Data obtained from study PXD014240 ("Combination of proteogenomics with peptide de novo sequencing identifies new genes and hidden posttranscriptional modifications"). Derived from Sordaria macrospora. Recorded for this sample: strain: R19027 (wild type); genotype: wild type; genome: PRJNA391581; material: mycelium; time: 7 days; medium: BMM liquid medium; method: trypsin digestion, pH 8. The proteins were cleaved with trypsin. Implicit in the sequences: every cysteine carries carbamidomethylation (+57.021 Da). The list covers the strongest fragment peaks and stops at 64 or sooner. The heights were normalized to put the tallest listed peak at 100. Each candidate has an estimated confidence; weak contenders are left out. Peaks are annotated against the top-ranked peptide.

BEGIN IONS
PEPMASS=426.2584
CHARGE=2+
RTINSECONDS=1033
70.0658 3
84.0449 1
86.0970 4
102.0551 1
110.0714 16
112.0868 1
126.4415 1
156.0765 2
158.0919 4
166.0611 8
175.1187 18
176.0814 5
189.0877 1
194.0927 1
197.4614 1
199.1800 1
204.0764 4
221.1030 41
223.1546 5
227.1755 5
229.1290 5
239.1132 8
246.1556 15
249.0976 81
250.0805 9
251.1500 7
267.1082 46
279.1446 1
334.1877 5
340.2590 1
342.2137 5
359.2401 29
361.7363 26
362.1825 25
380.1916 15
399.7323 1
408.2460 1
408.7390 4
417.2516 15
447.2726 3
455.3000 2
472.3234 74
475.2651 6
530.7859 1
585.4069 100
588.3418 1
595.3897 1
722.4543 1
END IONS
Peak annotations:
y(1): 175.1187
y(2): 246.1556
y(3): 359.2401
y(4): 472.3234
y(5): 585.4069
y(6)++: 361.7363
b(2): 267.1082
b(3): 380.1916
y(1)-NH3: 158.0919
y(2)-NH3: 229.1290
y(3)-NH3: 342.2137
y(4)-NH3: 455.3000
b(2)-H2O: 249.0976
b(3)-H2O: 362.1825
b(4)-H2O: 475.2651
a(1): 102.0551
a(2): 239.1132
precursor-H2O++: 417.2516
internal LL-CO: 199.1800
internal HL-CO: 223.1546
internal LL: 227.1755
internal HL: 251.1500
internal LLL: 340.2590
imm E-H2O: 84.0449
imm L/I: 86.0970
imm H: 110.0714
imm R-NH3: 112.0868
Suggested sequence: EHLLLAR, 99%
Theoretical neutral mass: 850.5025 Da | Precursor mass error: -0.3 ppm | Matched intensity: 84% | Cleavages seen: 6 of 6 | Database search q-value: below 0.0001 | From protein: Elongation factor Tu (SMACR_02588, A0A8S8ZRP3) | Position in protein: 206-212 | Organism: Sordaria macrospora